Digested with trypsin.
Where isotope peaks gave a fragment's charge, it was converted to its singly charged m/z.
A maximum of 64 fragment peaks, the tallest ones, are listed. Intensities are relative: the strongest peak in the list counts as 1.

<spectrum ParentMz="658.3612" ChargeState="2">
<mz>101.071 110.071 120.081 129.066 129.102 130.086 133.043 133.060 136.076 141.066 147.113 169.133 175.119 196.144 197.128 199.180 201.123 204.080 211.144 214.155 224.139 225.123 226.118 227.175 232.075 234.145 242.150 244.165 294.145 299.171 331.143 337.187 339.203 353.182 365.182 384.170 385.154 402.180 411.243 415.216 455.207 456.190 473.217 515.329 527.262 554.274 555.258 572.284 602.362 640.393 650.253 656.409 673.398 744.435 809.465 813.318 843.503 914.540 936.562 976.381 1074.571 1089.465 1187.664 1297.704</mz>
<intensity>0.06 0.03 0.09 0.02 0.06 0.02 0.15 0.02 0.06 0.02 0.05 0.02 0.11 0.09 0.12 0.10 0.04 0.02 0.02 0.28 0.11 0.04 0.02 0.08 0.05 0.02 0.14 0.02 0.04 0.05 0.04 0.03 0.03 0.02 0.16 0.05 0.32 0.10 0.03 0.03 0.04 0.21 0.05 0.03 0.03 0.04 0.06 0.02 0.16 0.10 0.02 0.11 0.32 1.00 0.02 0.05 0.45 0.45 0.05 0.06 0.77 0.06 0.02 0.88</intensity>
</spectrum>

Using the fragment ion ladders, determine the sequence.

Neutral precursor mass: 1314.708 Da, from m/z 658.3612 at charge 2+.

y ladder (C-terminus first), start = water + proton (19.018):
y1 175.119: +156.101 = R
y(n) 515.329: +340.210 = a stretch that the mass alone does not identify
y(n) 602.362: +87.033 = S
y(n) 673.398: +71.036 = A
y(n) 744.435: +71.037 = A
y(n) 843.503: +99.068 = V
y(n) 914.540: +71.037 = A
y(n) 1074.571: +160.031 = C(+57.02)
y(n) 1187.664: +113.093 = L/I
Taking the last y ion from MH+ leaves 128.05 = Q

b series from the N-terminal end, starting value H+ (1.007):
b2 242.150: +241.143 = a gap that could be L/I + Q
b3 402.180: +160.030 = C(+57.02)
b4 473.217: +71.037 = A
b5 572.284: +99.067 = V

These steps get as far as QLC[+57.0215]AVAAS[gap 340.210]R, leaving the gaps open. L stands for leucine or isoleucine, which have the same mass.

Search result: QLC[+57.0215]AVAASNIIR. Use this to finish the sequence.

The gap of 340.210 is NII, calculated 340.211.
The whole peptide comes to 1314.708 Da, against 1314.708 measured.

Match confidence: 99%
Fragment annotation: 101.071 [a1]; 133.043 [C(cam) immonium]; 175.119 [y1]; 199.180 [internal II-CO]; 204.080 [internal C[+57.0215]A-CO]; 214.155 [a2]; 224.139 [b2-H2O]; 225.123 [b2-NH3]; 227.175 [internal II]; 232.075 [internal C[+57.0215]A]; 242.150 [b2]; 331.143 [internal C[+57.0215]AV]; 384.170 [b3-H2O]; 385.154 [b3-NH3]; 402.180 [b3]; 455.207 [b4-H2O]; 456.190 [b4-NH3]; 473.217 [b4]; 515.329 [y4]; 554.274 [b5-H2O]; 555.258 [b5-NH3]; 572.284 [b5]; 602.362 [y5]; 673.398 [y6]; 744.435 [y7]; 843.503 [y8]; 914.540 [y9]; 1074.571 [y10]; 1187.664 [y11]